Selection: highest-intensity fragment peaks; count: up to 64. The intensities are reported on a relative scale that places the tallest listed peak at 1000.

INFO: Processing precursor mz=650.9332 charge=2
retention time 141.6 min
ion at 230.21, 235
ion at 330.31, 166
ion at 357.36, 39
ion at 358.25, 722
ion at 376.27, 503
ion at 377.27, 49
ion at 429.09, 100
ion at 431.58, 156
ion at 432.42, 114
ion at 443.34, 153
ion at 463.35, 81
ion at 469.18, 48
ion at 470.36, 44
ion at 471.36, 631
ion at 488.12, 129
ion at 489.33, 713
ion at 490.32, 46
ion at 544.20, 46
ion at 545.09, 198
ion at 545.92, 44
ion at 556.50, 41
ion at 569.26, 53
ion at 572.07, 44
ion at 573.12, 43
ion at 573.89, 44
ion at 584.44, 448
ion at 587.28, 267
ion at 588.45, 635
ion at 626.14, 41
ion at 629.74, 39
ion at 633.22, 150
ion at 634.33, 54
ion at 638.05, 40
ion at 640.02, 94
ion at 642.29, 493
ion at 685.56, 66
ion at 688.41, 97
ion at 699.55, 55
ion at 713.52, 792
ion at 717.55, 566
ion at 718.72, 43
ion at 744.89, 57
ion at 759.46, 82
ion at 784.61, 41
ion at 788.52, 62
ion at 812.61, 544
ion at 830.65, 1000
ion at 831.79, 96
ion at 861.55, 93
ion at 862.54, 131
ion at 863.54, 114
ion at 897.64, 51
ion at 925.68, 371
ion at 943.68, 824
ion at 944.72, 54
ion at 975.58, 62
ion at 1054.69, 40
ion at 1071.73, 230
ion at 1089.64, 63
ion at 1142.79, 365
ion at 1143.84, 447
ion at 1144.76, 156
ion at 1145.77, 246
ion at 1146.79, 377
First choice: [+229.1629]-QILEVLK[+229.1629]
Estimated confidence: tentative, 50%
Other contenders: [+229.1629]-QLIEVLK[+229.1629] (tentative, 50%)
Neutral mass: 1299.852 Da
Peaks accounted for under the best match:
330.31,a1
358.25,b1
376.27,y1
377.27,y1 M+1
443.34,a2
471.36,b2
489.33,y2
490.32,y2 M+1
556.50,a3
584.44,b3
588.45,y3
642.29,precursor-H2O(2+)
685.56,a4
699.55,y4-H2O
713.52,b4
717.55,y4
718.72,y4 M+1
784.61,a5
812.61,b5
830.65,y5
831.79,y5 M+1
897.64,a6
925.68,b6
943.68,y6
944.72,y6 M+1

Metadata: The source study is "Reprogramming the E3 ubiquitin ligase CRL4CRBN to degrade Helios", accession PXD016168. The sample was obtained from Homo sapiens. Recorded for this sample: run type: fraction series; strain: Jurkat; material: cells; health: T-cell acute lymphoblastic leukemia cell line; time: 4 hours; tmt channels: vehicle (DMSO) x3, ALV1 1 µM, ALV2 1 µM; fraction: 22. Proteins were subjected to digestion with trypsin. The measurements used Orbitrap Fusion Lumos as the mass spectrometer and CID for fragmentation. Low-resolution MS/MS; allow 0.5 m/z on fragment masses.